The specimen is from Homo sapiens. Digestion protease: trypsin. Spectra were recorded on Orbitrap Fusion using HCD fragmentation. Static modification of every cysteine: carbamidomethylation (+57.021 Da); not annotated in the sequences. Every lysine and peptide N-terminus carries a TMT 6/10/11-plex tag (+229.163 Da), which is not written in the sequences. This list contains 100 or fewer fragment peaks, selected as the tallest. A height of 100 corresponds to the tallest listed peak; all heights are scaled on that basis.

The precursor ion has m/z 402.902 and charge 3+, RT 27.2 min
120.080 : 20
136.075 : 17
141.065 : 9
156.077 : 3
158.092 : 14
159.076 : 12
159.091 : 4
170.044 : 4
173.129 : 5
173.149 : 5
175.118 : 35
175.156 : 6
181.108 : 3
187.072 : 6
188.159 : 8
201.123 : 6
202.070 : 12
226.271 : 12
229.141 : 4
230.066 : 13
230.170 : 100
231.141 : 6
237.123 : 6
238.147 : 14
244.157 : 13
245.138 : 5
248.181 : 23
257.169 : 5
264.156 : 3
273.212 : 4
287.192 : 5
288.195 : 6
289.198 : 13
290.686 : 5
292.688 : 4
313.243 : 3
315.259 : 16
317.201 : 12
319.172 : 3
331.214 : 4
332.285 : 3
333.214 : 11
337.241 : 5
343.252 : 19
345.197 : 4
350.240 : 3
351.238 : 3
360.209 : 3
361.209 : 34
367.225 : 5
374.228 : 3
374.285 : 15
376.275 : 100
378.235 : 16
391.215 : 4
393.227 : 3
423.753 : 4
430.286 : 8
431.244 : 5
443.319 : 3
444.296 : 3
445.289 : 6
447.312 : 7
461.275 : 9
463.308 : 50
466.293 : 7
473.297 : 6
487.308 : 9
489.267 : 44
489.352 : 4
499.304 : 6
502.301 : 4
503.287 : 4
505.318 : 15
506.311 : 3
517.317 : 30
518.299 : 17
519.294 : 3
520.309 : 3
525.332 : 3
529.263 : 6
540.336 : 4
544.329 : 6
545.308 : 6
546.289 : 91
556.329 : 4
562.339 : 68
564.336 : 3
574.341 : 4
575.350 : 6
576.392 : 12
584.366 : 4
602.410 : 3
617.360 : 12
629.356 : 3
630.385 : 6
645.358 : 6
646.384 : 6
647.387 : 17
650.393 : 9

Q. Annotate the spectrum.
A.
y_1: 376.275
y_2: 505.318
y_3: 562.339
b_1: 361.209
b_2: 489.267
b_3: 546.289
b_4: 645.358
y_2-H2O: 487.308
y_2-H2O++: 244.157
y_3-H2O: 544.329
y_3-NH3: 545.308
b_3-NH3: 529.263
a_1: 333.214
a_2: 461.275
a_3: 518.299
a_4: 617.360
cleaved tag: 230.170

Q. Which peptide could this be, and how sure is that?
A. MQGVGEK - confident, 99%

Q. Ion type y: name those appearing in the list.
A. y1, y2 and y3.

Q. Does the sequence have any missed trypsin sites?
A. Count: 0.